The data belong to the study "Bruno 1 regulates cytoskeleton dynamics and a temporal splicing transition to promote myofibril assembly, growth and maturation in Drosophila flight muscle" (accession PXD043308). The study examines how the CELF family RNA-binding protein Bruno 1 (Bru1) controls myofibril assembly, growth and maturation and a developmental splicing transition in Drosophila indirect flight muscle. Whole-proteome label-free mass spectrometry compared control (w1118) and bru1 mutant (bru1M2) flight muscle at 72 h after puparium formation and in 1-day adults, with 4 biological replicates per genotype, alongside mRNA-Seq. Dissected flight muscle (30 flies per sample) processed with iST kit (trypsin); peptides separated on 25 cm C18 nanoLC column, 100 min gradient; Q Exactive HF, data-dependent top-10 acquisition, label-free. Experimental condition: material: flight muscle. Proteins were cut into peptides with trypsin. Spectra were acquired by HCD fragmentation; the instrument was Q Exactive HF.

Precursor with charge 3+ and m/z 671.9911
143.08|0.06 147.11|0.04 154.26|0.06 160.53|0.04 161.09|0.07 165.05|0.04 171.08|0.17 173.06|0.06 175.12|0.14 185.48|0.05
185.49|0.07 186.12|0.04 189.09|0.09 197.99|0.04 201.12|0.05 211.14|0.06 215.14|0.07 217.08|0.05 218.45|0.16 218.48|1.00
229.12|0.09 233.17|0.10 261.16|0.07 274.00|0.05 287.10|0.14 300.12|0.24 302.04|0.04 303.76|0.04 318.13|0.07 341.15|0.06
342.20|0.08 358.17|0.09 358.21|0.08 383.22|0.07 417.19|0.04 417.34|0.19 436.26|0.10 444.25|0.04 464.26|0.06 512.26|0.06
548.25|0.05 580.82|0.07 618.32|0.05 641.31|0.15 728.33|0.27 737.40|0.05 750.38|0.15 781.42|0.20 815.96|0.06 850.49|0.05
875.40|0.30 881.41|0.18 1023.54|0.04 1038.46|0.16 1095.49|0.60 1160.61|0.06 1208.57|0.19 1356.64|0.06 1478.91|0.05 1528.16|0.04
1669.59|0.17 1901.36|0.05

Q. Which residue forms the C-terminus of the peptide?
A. The residue is arginine (R).

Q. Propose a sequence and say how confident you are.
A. TSEVELFLGYFSEEAHR
Confidence: 99%

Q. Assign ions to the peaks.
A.
- 161.09: a2
- 171.08: b2-H2O
- 175.12: y1
- 189.09: b2
- 300.12: b3-H2O
- 318.13: b3
- 342.20: internal VEL
- 383.22: y3
- 512.26: y4
- 548.25: y9²⁺
- 728.33: y6
- 875.40: y7
- 1038.46: y8
- 1095.49: y9
- 1208.57: y10